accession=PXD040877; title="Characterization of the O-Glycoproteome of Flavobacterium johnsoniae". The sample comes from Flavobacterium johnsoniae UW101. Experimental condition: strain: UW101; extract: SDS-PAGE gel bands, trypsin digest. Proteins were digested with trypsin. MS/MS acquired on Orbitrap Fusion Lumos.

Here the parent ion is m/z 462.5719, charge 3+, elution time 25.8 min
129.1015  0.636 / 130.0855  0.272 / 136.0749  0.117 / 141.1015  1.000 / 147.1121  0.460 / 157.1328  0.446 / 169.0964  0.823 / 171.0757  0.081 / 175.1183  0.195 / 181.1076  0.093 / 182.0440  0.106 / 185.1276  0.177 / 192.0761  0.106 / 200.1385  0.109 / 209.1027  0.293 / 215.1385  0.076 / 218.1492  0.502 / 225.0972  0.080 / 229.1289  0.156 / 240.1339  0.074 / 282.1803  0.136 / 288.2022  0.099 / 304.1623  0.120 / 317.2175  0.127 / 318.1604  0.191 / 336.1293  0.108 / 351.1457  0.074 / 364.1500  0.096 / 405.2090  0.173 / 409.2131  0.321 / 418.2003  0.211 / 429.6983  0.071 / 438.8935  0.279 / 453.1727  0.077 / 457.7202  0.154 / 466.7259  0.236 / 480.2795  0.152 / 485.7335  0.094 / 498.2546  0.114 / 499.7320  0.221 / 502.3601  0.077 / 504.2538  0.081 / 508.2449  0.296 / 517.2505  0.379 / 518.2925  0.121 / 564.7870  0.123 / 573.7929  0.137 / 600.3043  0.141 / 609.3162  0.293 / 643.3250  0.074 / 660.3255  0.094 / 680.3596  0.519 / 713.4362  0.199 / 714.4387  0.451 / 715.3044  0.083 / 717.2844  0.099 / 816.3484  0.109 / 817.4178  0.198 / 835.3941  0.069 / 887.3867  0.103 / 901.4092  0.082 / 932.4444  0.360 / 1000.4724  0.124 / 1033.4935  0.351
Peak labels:
y(1)-H2O: 129.1015
y(1)-NH3: 130.0855
Y immonium: 136.0749
a(2): 141.1015
y(1): 147.1121
int. AL-CO: 157.1328
b(2): 169.0964
int. HA-CO: 181.1076
int. AL: 185.1276
y(2)-H2O: 200.1385
int. HA: 209.1027
int. LT: 215.1385
y(2): 218.1492
b(3): 240.1339
int. PAL: 282.1803
y(3): 317.2175
int. AEY: 364.1500
y(7)^2: 409.2131
y(12)^3: 438.8935
int. N[Deamidated]HAE: 453.1727
y(8)-H2O^2: 457.7202
y(8)^2: 466.7259
y(4): 480.2795
int. PALTN[Deamidated]: 498.2546
y(9)-H2O^2: 508.2449
y(9)^2: 517.2505
y(10)-H2O^2: 564.7870
y(10)^2: 573.7929
y(11)-H2O^2: 600.3043
y(5): 609.3162
y(6): 680.3596
y(7): 817.4178
y(8): 932.4444
y(9): 1033.4935
Peptide call: APALTN[Deamidated]HAEYVAK (almost certain)
Modifications: deamidation on N6
Molecular formula: C62H96N16O20
Explained intensity: 71%
Backbone bonds with an ion: 12 of 12
From protein: Periplasmic chaperone PpiD (Fjoh_1415, A5FK18)
Observed mass: 1384.694 Da